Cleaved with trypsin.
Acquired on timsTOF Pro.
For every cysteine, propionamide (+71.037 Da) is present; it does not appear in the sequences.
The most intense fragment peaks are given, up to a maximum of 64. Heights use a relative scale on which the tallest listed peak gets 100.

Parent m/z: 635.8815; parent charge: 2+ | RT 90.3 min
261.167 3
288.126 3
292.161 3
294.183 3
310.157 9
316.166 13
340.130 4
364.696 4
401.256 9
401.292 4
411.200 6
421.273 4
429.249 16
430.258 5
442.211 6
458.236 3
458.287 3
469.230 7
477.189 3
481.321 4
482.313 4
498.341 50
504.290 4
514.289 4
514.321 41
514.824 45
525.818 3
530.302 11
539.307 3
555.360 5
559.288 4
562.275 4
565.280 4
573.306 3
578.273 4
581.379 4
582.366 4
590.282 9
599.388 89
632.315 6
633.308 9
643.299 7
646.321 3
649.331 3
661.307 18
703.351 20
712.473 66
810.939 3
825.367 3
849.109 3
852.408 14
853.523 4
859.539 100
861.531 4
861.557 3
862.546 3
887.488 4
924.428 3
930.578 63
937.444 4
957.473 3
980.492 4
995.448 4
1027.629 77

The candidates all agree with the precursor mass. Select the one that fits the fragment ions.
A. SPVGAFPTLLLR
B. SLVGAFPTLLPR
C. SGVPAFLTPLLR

C (SGVPAFLTPLLR).

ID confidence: high, 99%
Fragment annotation:
- y7, 859.539
- y5, 599.388
- y9, 1027.629
- y6, 712.473
- y8, 930.578
- y4, 498.341
- y9 2+ isotope, 514.824
- y9 2+, 514.321
- int. PAFL, 429.249
- int. PAF, 316.166
- int. PAFLT, 530.302
- b6, 559.288
- y7-H2O 2+, 421.273
- y3, 401.292
- y5-H2O, 581.379
- y5-NH3, 582.366